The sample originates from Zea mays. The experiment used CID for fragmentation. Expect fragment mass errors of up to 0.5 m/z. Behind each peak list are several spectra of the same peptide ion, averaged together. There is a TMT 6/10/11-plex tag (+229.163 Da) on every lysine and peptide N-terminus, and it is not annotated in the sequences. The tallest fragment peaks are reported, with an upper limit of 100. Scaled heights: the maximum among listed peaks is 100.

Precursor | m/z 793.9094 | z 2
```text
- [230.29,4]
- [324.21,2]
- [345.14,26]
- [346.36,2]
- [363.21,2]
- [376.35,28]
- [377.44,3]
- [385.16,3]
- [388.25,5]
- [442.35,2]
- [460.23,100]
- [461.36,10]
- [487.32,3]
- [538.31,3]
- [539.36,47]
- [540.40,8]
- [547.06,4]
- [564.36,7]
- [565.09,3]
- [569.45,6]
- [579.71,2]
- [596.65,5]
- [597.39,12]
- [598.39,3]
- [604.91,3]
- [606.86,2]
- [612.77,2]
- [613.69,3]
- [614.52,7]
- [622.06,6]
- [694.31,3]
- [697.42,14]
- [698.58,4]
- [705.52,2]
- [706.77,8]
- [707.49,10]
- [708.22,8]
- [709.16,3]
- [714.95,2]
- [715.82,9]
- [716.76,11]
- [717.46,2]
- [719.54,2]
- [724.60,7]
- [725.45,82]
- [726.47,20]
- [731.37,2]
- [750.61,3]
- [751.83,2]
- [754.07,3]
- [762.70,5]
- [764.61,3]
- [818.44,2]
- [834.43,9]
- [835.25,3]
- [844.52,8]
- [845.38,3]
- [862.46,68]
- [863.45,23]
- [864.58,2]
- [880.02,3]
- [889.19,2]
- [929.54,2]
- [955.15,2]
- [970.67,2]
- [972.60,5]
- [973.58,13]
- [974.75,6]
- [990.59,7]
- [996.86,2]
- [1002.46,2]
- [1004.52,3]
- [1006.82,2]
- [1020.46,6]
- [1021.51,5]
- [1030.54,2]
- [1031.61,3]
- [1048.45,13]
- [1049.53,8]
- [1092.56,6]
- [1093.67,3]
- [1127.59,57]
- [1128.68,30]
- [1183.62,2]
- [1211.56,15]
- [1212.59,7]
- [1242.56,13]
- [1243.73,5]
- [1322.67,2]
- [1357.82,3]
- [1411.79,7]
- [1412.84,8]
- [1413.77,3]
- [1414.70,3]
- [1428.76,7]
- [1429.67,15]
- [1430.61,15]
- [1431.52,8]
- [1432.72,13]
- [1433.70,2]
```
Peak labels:
y(1)	376.35
y(2)	539.36
y(3)	725.45
y(4)	862.46
y(5)	990.59
y(6)	1127.59
y(6)^2+	564.36
y(7)	1242.56
b(1)	345.14
b(2)	460.23
b(3)	597.39
b(6)	1048.45
b(7)	1211.56
y(5)-NH3	973.58
b(2)-H2O	442.35
b(6)-H2O	1030.54
a(4)	697.42
a(5)	834.43
a(6)	1020.46
y(3)-H2O or b(4)-H2O	707.49
y(1) 13C	377.44
b(2) 13C	461.36
y(2) 13C	540.40
b(3) 13C	598.39
y(3) 13C	726.47
y(4) 13C	863.45
y(5)-NH3 13C	974.75
b(6) 13C	1049.53
y(6) 13C	1128.68
b(7) 13C	1212.59
y(7) 13C	1243.73
First choice: DDHQHWYK, near certain
Mods: only the fixed ones | Molecular formula: C67[13C]8H105N17[15N]2O19 | Theoretical neutral mass: 1585.8043 Da | Intensity explained: 69%